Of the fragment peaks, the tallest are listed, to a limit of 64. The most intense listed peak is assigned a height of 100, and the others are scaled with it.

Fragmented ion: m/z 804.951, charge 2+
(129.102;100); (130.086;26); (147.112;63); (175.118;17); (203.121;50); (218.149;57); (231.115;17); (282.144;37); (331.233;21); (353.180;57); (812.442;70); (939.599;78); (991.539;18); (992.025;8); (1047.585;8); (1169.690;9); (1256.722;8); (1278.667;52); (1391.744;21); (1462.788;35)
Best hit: [Gln->pyro-Glu]-QGIASTEPLRLELAK
Probability correct: 99%
Runners-up: n/a
PTMs: cyclisation to pyroglutamate on the N-terminus | Elemental formula: C71H121N19O23 | Backbone bonds with an ion: 7 of 14 | Protein match: Glycosyl transferase (PP_1786, Q88LZ0) | Location: 508-522 | Protein's organism: Pseudomonas putida
Fragment ions:
* 129.102 = y1-H2O
* 130.086 = y1-NH3
* 147.112 = y1
* 218.149 = y2
* 282.144 = b3
* 331.233 = y3
* 353.180 = b4
* 939.599 = y8
* 1169.690 = y10
* 1256.722 = y11
* 1278.667 = b12
* 1391.744 = b13
* 1462.788 = b14

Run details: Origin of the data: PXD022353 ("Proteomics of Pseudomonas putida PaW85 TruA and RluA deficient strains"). The material is from Pseudomonas putida KT2440. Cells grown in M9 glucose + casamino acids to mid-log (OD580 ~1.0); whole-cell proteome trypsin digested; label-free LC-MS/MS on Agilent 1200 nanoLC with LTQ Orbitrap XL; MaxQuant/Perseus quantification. Enzyme used for proteolysis: trypsin. MS used: LTQ Orbitrap XL.